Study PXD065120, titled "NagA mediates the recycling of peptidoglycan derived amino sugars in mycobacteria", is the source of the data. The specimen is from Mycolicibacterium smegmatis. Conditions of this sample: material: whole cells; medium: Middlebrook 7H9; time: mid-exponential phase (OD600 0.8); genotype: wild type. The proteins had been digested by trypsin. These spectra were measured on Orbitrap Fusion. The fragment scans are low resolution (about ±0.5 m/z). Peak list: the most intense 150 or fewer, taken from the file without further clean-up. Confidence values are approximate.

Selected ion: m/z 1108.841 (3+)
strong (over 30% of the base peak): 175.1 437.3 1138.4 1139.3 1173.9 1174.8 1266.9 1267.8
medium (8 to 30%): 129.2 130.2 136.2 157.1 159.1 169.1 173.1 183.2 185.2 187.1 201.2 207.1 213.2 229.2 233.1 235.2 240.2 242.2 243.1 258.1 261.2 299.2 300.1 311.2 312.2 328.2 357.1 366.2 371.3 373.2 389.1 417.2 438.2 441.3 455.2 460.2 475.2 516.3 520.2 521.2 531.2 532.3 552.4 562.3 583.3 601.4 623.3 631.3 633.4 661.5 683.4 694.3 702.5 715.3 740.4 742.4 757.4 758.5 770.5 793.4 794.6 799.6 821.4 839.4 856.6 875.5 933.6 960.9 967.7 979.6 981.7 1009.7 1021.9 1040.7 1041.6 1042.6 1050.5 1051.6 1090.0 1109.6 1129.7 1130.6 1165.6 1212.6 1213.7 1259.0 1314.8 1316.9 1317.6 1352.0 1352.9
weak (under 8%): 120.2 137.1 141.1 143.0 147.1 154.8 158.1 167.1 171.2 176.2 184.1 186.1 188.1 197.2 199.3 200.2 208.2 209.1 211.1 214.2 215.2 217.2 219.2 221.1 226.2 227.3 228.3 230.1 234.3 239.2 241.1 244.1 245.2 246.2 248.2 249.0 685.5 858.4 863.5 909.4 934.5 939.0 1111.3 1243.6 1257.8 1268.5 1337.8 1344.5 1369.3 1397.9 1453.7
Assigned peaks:
  1138.4 y19^2
  1173.9 y20^2
  1266.9 y21^2
  175.1 y1
  437.3 y3
  235.2 b2
  136.2 immonium Y
  207.1 a2
  1130.6 b10-NH3
  159.1 immonium W
  839.4 y6
  438.2 y3 iso1
  694.3 b6
  1050.5 b9
  623.3 b5
  979.6 b8 or y16^2
  552.4 y4
  821.4 y6-H2O
  1352.0 y23^2
  366.2 b3
  793.4 b7
  683.4 y5
  217.2 b2-H2O
  120.2 immonium F
  219.2 y3^2
Possible peptides:
#1 AYMEQAVWAPYGNEQLATFLSDRMDFDR, probability 99%
PTMs: none
Calculated mass: 3323.5016 Da
Explained intensity: 29%
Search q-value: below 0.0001
Protein: Extracellular solute-binding protein, family protein 5, putative (MSMEG_0643, A0QQ65)
Species: Mycolicibacterium smegmatis